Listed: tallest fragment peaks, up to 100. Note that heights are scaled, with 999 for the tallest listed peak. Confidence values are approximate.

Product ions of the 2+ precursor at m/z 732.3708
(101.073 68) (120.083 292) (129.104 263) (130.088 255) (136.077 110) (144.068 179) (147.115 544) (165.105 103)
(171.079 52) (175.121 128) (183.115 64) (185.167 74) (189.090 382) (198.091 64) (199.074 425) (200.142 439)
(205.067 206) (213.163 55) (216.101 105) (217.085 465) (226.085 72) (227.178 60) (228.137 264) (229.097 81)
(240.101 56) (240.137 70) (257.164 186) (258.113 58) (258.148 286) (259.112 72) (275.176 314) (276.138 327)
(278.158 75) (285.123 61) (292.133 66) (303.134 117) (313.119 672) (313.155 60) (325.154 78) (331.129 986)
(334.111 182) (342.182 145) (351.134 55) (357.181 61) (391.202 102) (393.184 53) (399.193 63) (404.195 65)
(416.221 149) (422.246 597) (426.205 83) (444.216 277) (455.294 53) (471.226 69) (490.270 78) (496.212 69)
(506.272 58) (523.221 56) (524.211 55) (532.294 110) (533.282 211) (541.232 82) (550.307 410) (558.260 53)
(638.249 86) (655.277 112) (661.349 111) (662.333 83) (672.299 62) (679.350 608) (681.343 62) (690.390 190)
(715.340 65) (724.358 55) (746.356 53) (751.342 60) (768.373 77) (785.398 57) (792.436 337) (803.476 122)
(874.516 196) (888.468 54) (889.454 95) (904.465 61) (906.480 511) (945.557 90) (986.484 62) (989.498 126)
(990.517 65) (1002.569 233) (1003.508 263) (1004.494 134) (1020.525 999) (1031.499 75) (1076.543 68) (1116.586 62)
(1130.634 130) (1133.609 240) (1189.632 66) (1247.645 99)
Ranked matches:
- DTNLNNLEQFQK - 0.99
Mods: none
Observed mass: 1462.727 Da
Stretches of unproven order: D1-T2
Peak annotations:
ion	m/z
y1	147.115
y2	275.176
y3	422.246
y4	550.307
y5	679.350
y6	792.436
y7	906.480
y8	1020.525
y9	1133.609
y10	1247.645
b2	217.085
b3	331.129
b4	444.216
b5	558.260
b6	672.299
y1-H2O	129.104
y1-NH3	130.088
y2-H2O	257.164
y2-NH3	258.148
y4-H2O	532.294
y4-NH3	533.282
y7-H2O	888.468
y7-NH3	889.454
y9-NH3	1116.586
b2-H2O	199.074
b3-H2O	313.119
b4-H2O	426.205
b5-NH3	541.232
b6-NH3	655.277
a2	189.090
a3	303.134
a4	416.221
int TN-H2O	198.091
int NL-CO	200.142
int TN	216.101
int NL	228.137
int NN	229.097
int EQ-H2O	240.101
int EQ	258.113
int QF	276.138
int NLN	342.182
int NLE	357.181
int NNLE	471.226
immonium Q	101.073
immonium F	120.083

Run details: Experimental condition: material: bacterial cells; medium: meat simulation medium; time: exponential growth phase. The sample was digested using trypsin. Which instrument and fragmentation? Q Exactive HF-X and HCD.